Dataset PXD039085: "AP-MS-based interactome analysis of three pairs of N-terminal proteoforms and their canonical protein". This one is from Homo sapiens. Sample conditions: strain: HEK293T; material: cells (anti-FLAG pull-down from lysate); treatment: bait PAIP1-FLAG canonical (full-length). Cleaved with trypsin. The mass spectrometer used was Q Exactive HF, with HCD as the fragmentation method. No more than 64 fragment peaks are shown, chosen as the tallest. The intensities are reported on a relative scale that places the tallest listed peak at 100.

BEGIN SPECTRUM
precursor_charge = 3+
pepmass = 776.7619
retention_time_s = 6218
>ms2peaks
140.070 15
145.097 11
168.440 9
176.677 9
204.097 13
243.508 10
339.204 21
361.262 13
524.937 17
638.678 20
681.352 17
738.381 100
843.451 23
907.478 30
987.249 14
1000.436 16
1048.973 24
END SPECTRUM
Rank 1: HAFEIIHLLTGENPLQVLVNA 0.90
Formula: C107H170N28O30; Calculated monoisotopic mass: 2327.2638 Da; Mass error: +0.0 ppm; Intensity explained: 46%; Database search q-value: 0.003; Source protein: Small ribosomal subunit protein uS7 (RPS5, P46782); Location: 95-115; Species: Homo sapiens; Observed mass: 2327.264 Da; Residues the ladder does not order: H1-N13, P14-L15, V17-V19, N20-A21
Peaks accounted for:
y2	204.097
b13++	738.381
b15++	843.451
b16++	907.478